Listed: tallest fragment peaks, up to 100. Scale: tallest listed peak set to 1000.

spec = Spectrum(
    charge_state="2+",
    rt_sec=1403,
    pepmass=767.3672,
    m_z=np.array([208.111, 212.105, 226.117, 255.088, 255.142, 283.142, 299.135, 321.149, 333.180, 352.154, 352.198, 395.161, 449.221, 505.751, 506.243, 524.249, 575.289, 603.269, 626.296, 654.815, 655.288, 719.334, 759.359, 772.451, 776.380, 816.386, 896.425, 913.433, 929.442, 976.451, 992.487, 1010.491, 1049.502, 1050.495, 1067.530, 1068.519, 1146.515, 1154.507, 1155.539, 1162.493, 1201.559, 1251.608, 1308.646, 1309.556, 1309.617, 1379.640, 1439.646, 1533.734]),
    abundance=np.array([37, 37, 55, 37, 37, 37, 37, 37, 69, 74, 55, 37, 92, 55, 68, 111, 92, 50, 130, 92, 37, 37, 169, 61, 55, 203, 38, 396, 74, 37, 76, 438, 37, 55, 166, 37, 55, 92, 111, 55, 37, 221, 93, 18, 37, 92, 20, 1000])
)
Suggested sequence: GPAGPSGPPGPSGANGEK (99%)
Modified residues: none
Elemental formula: C64H100N20O24
Calculated mass: 1532.7219 Da
Bond coverage: 10 of 17
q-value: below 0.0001
Assigned peaks: 333.180: y3, 575.289: y6, 759.359: y8, 816.386: y9, 913.433: y10, 1010.491: y11, 505.751: y11 2+, 1067.530: y12, 1251.608: y14, 626.296: y14 2+, 654.815: y15 2+, 1379.640: y16, 226.117: b3, 283.142: b4, 524.249: b7, 1201.559: b15, 896.425: y10-NH3, 992.487: y11-H2O, 1049.502: y12-H2O, 1050.495: y12-NH3, 208.111: b3-H2O, 449.221: b6-H2O, 506.243: b7-H2O, 1533.734: precursor, 299.135: int(GPSG)

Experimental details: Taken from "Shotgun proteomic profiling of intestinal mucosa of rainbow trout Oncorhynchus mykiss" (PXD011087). Species: Oncorhynchus mykiss. Sample conditions: material: posterior intestinal mucosa; treatment: mock exposure (sterile tryptic soya broth); time: 3 days post exposure; extract: FASP tryptic digest. The peptides come from proteins digested with trypsin. Acquisition was done on TripleTOF 5600.